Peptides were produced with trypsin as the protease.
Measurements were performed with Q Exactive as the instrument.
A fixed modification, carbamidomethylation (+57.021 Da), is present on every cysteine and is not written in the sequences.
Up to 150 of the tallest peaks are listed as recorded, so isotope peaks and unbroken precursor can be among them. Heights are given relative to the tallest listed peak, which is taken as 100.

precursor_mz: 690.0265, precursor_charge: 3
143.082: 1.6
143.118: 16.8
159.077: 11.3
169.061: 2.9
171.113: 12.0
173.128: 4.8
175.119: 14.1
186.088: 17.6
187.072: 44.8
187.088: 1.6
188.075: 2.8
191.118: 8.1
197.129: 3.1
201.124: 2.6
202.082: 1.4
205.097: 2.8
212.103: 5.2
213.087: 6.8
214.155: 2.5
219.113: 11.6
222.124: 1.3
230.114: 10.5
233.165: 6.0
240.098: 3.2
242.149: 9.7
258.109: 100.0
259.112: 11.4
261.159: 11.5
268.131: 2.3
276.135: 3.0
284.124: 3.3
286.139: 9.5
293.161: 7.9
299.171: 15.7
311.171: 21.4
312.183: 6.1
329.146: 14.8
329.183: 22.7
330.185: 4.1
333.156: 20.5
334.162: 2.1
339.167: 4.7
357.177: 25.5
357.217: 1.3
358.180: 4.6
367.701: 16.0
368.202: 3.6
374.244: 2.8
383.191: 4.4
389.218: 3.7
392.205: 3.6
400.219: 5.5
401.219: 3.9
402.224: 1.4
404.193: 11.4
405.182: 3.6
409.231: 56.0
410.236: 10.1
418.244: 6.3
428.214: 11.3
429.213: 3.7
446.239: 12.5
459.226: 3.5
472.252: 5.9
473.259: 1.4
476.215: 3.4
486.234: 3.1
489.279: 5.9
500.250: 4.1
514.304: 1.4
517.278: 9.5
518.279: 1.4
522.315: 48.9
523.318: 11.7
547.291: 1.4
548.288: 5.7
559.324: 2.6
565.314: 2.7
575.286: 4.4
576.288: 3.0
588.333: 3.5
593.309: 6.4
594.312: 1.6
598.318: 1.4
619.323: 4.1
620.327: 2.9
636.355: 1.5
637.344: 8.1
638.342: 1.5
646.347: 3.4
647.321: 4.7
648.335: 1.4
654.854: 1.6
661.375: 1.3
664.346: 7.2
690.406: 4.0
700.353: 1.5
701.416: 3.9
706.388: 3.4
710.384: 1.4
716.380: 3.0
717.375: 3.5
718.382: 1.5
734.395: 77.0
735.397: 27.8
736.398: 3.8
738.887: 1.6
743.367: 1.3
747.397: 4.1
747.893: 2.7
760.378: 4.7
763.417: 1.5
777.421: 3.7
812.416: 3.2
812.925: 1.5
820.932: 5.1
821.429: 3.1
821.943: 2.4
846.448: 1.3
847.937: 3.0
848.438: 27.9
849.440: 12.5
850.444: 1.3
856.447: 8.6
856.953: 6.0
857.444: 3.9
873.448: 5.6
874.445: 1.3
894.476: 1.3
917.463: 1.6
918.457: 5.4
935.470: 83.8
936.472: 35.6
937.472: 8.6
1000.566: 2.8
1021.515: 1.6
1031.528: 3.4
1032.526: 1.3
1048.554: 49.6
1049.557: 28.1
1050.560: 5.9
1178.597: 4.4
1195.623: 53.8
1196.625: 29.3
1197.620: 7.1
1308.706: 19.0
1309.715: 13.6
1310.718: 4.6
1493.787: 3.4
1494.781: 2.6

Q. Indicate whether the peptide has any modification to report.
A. Negative.

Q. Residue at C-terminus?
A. Arginine, written R.

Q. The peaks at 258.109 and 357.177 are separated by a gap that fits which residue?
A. The step is 99.068; valine (V) has residue mass 99.068 and matches it.

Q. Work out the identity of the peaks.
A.
* 175.119 = y1
* 409.231 = y3
* 522.315 = y4
* 637.344 = y5
* 734.395 = y6
* 367.701 = y6++
* 848.438 = y7
* 935.470 = y8
* 1048.554 = y9
* 1195.623 = y10
* 598.318 = y10++
* 1308.706 = y11
* 654.854 = y11++
* 1493.787 = y13
* 747.397 = y13++
* 820.932 = y14++
* 856.447 = y15++
* 187.072 = b2
* 258.109 = b3
* 357.177 = b4
* 428.214 = b5
* 575.286 = b6
* 873.448 = b9
* 392.205 = y3-NH3
* 716.380 = y6-H2O
* 717.375 = y6-NH3
* 917.463 = y8-H2O
* 1031.528 = y9-NH3
* 1178.597 = y10-NH3
* 646.347 = y11-NH3++
* 738.887 = y13-NH3++
* 812.416 = y14-NH3++
* 847.937 = y15-NH3++
* 169.061 = b2-H2O
* 240.098 = b3-H2O
* 339.167 = b4-H2O
* 159.077 = a2
* 230.114 = a3
* 329.183 = a4
* 400.219 = a5
* 547.291 = a6
* 143.118 = internal-AV-CO
* 171.113 = internal-AV
* 173.128 = internal-IS-CO
* 186.088 = internal-GQ
* 191.118 = internal-AF-CO
* 201.124 = internal-IS
* 202.082 = internal-SN
* 205.097 = internal-FG
* 212.103 = internal-NP
* 213.087 = internal-PD
* 214.155 = internal-QL-CO
* 219.113 = internal-AF
* 233.165 = internal-LF-CO
* 242.149 = internal-QL
* 261.159 = internal-LF
* 276.135 = internal-AFG
* 286.139 = internal-DAV
* 299.171 = internal-GQL
* 333.156 = internal-FGQ
* 374.244 = internal-LFI
* 389.218 = internal-QLF
* 404.193 = internal-AFGQ
* 446.239 = internal-FGQL
* 187.088 = internal-GQ isotope
* 188.075 = b2 isotope
* 259.112 = b3 isotope
* 330.185 = a4 isotope
* 334.162 = internal-FGQ isotope
* 358.180 = b4 isotope
* 368.202 = y6++ isotope
* 410.236 = y3 isotope
* 429.213 = b5 isotope
* 523.318 = y4 isotope
* 576.288 = b6 isotope
* 638.342 = y5 isotope
* 718.382 = y6-NH3 isotope
* 735.397 = y6 isotope
* 736.398 = y6 2nd isotope
* 747.893 = y13++ isotope
* 812.925 = y14-NH3++ isotope
* 821.429 = y14++ isotope
* 821.943 = y14++ 2nd isotope
* 849.440 = y7 isotope
* 850.444 = y7 2nd isotope
* 856.953 = y15++ isotope
* 857.444 = y15++ 2nd isotope
* 874.445 = b9 isotope
* 936.472 = y8 isotope
* 937.472 = y8 2nd isotope
* 1032.526 = y9-NH3 isotope
* 1049.557 = y9 isotope
* 1050.560 = y9 2nd isotope
* 1196.625 = y10 isotope
* 1197.620 = y10 2nd isotope
* 1309.715 = y11 isotope
* 1310.718 = y11 2nd isotope
* 1494.781 = y13 isotope

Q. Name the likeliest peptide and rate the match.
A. ADAVAFGQLFISNPDLPHR
Estimated confidence: 99%
Competing matches: none

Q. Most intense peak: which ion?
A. You are looking at b3 at m/z 258.109, which corresponds to the first 3 residues (ADA), charge 1+.

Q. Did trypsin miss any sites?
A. Missed cleavages: none.

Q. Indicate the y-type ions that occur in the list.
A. y1, y3, y4, y5, y6, y7, y8, y9, y10, y11, y13, y14 and y15.